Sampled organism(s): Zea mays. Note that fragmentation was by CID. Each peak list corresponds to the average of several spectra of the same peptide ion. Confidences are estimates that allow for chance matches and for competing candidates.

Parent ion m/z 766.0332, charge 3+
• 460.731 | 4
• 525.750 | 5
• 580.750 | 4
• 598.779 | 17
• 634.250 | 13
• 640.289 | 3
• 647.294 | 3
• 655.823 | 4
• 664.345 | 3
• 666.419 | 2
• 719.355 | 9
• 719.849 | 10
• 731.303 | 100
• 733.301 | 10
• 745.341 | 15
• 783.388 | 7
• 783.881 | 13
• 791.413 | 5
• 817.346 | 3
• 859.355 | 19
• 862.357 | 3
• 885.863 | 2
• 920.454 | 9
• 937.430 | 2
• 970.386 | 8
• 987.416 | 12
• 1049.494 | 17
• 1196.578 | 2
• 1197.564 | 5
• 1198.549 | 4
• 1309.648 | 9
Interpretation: RLC(cam)FTLEEFLQQPPC(cam)DSR
How sure: 90%
Modifications: carbamidomethylation on C3 and carbamidomethylation on C15
Molecular formula: C99H154N28O31S2
Monoisotopic mass: 2295.0776 Da
Matched intensity: 78%
Cleavages seen: 8 of 17
Protein: Indole-3-acetaldehyde oxidase (AO2, O23888)
Marked peaks:
* 460.731 = b7²⁺
* 598.779 = b9²⁺
* 634.250 = y5
* 719.355 = b11²⁺
* 719.849 = b11²⁺+i
* 731.303 = y6
* 783.388 = b12²⁺
* 783.881 = b12²⁺+i
* 791.413 = b6
* 859.355 = y7
* 920.454 = b7
* 970.386 = y8-NH3
* 987.416 = y8
* 1049.494 = b8
* 1309.648 = b10